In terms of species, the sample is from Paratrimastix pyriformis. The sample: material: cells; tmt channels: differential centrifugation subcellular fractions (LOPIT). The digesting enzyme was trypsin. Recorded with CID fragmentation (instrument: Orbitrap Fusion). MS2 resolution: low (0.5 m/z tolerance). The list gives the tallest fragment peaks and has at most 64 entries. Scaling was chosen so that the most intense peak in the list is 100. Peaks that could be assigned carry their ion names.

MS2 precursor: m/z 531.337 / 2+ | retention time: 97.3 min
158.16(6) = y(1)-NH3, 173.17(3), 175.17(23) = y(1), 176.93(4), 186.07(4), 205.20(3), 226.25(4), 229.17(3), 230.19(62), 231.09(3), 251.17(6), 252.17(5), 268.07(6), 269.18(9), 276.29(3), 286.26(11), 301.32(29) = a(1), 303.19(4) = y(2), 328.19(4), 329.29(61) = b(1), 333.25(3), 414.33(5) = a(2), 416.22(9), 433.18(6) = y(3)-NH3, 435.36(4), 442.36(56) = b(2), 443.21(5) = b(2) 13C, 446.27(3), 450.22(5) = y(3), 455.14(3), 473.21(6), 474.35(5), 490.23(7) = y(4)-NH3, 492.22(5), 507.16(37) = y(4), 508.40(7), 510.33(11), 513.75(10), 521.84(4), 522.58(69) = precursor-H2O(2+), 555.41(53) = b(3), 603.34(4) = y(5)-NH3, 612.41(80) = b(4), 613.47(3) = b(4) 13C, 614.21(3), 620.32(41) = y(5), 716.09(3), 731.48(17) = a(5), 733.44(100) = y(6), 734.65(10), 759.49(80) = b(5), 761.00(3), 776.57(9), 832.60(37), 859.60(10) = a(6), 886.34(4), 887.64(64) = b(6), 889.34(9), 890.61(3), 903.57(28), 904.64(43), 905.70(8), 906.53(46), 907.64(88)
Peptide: (tmt)-VLLGFQR
Estimated probability: 0.99
Modifications: a TMT 6/10/11-plex tag on the N-terminus
Chemical formula: C47[13C]4H85N12[15N]O11
Share of listed intensity explained: 61%
Cleavages seen: 6 of 6
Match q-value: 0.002
Peptide ends: one end was not made by the enzyme